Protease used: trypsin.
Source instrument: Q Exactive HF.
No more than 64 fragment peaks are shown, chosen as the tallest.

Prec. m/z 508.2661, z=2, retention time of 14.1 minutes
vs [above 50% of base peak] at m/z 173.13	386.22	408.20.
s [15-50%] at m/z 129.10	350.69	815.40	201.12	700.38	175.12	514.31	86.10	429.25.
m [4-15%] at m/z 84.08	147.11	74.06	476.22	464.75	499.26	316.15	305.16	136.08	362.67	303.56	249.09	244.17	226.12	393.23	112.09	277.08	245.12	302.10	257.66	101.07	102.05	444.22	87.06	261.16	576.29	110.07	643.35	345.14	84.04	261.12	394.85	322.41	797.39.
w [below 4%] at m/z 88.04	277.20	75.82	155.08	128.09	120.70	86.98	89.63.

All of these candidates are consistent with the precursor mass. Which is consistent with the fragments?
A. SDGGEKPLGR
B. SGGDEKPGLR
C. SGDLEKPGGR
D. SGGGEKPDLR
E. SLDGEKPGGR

It's E: SLDGEKPGGR. Series b and y, matched ions: 2 for A, 2 for B, 6 for C, 2 for D and 12 for E.

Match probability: 0.90
Peak labels:
173.13,a2
386.22,y4
408.20,y8²⁺
350.69,y7²⁺
815.40,y8
201.12,b2
700.38,y7
175.12,y1
514.31,y5
86.10,Imm-L/I
84.08,Imm-K-NH3
464.75,y9²⁺
499.26,prec-H2O²⁺
316.15,b3
112.09,Imm-R-NH3
302.10,int. DGE
257.66,y5²⁺
102.05,Imm-E
643.35,y6
84.04,Imm-E-H2O
797.39,y8-H2O
88.04,Imm-D
155.08,int. PG